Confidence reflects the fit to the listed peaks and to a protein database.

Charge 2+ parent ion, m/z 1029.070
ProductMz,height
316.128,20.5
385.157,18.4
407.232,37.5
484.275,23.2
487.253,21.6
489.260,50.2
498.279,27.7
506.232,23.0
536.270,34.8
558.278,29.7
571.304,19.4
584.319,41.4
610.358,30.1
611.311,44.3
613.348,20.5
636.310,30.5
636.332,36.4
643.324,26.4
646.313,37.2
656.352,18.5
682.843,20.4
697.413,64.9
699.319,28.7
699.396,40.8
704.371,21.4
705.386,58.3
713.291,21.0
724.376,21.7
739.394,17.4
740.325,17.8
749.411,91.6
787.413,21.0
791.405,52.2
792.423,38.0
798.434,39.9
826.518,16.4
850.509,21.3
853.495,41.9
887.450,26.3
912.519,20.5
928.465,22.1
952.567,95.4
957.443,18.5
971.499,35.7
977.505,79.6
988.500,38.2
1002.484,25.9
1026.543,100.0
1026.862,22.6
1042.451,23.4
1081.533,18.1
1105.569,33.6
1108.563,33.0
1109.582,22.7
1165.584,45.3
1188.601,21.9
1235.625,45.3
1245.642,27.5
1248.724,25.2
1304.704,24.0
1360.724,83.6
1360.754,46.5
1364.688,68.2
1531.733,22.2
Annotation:
  704.371 y6+
  791.405 y7+ +S
  977.505 y9+ +SV
  489.260 y9++
  1105.569 y10+ +Q
  1360.724 y13+ +GVV
  584.319 b5+
  697.413 b6+ +I
  853.495 b8+ +GV
  952.567 b9+ +V
  1248.724 b12-H2O+
Possible identities: {"ELIDLIGVVQSVSPTMSIR": "85%"}
Modified residues: none
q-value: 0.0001
Source protein: Replication protein A 70 kDa DNA-binding subunit D (RPA1D, Q9FME0)
Protein's organism: Arabidopsis thaliana
Measured neutral mass: 2056.125 Da
Order taken from the database: E1-L5, G7-V8, S11-V12, P14-R19

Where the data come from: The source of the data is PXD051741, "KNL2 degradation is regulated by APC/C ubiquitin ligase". The origin of the sample is Arabidopsis thaliana. The sample: extract: IgG bead affinity purification, in-gel tryptic digest. The digesting enzyme was trypsin. Acquired on maXis.